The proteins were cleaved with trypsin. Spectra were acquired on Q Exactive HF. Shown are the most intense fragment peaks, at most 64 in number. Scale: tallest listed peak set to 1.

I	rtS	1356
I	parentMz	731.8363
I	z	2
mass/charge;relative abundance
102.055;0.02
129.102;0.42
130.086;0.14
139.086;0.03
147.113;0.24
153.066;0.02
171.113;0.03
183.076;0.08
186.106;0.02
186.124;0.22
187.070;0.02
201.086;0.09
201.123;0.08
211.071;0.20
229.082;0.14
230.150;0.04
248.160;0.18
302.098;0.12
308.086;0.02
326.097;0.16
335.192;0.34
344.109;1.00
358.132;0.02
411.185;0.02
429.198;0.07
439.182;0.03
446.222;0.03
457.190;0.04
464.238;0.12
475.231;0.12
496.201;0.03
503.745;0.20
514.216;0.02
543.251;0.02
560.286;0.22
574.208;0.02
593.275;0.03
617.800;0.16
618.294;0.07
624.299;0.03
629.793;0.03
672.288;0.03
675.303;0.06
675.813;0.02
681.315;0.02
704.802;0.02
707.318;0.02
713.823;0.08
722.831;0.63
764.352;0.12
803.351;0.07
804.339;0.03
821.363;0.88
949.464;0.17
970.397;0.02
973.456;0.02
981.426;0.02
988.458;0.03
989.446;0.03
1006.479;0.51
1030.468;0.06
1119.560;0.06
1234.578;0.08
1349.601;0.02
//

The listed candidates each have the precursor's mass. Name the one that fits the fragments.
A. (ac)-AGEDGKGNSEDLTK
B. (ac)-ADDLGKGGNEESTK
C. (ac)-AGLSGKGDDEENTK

Answer: B
The b and y ion matches total 4 for A, 23 for B and 4 for C.

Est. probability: 85%
What each peak is: 102.055 [E immonium], 129.102 [y1-H2O], 130.086 [y1-NH3], 147.113 [y1], 171.113 [internal-LG], 186.124 [internal-GK], 201.086 [a2], 211.071 [b2-H2O], 229.082 [b2], 230.150 [y2-H2O], 248.160 [y2], 326.097 [b3-H2O], 335.192 [y3], 344.109 [b3], 411.185 [y8++], 429.198 [a4], 439.182 [b4-H2O], 446.222 [y4-H2O], 457.190 [b4], 464.238 [y4], 475.231 [y9++], 496.201 [b5-H2O], 503.745 [y10++], 514.216 [b5], 560.286 [y11++], 593.275 [y5], 617.800 [y12++], 624.299 [b6-H2O], 675.303 [y13++], 681.315 [b7-H2O], 707.318 [y6], 722.831 [precursor-H2O++], 764.352 [y7], 803.351 [y8-H2O], 804.339 [y8-NH3], 821.363 [y8], 949.464 [y9], 981.426 [b10-H2O], 988.458 [y10-H2O], 989.446 [y10-NH3], 1006.479 [y10], 1119.560 [y11], 1234.578 [y12], 1349.601 [y13]